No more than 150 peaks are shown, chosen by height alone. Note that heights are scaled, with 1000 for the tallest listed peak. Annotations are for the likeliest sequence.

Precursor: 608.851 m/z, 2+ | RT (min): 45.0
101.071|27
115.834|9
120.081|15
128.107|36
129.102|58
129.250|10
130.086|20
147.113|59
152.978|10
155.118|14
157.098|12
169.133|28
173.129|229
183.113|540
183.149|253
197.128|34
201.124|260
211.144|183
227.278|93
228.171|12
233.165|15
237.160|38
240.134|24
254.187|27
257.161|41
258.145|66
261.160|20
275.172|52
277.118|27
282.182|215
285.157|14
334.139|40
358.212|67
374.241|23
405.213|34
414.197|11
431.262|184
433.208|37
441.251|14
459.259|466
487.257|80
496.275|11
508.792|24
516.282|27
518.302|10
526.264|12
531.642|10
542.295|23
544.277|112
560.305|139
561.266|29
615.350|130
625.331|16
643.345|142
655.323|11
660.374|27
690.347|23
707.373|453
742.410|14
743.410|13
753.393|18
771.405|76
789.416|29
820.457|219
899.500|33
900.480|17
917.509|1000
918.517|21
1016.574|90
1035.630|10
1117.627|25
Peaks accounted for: y1 +K = 147.11; y2 +Q = 275.17; y3 +V = 374.24; y4 +G = 431.26; y5 +E = 560.31; y6 +F = 707.37; y7 +L = 820.46; y8 +P = 917.51; y8++ = 459.26; y9 +V = 1016.57; y9++ = 508.79; y10 +T = 1117.63; b2 +VT = 201.12; y1-H2O = 129.10; y1-NH3 = 130.09; y2-H2O = 257.16; y2-NH3 = 258.15; y5-H2O = 542.30; y6-NH3 = 690.35; y8-H2O = 899.50; y8-NH3 = 900.48; b2-H2O = 183.11; b3-H2O = 282.18; a2 = 173.13; internal GV = 157.10; internal VP-CO = 169.13; internal PL-CO = 183.15; internal VP = 197.13; internal PL = 211.14; internal LF-CO = 233.17; internal LF = 261.16; internal FE = 277.12; internal GVQ = 285.16; internal FEG = 334.14; internal PLF = 358.21; internal EGVQ = 414.20; internal FEGV = 433.21; internal PLFE = 487.26; internal PLFEG = 544.28; internal PLFEGV = 643.35; immonium Q = 101.07; immonium F = 120.08; y8 iso1 = 918.52
Putative IDs:
1. VTVPLFEGVQK (confidence 99%)
PTMs: none; Theoretical neutral mass: 1215.6863 Da; Intensity explained: 88%; Neutral mass: 1215.687 Da; Order taken from the database: none

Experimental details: Protease: trypsin. MS/MS fragmentation: HCD.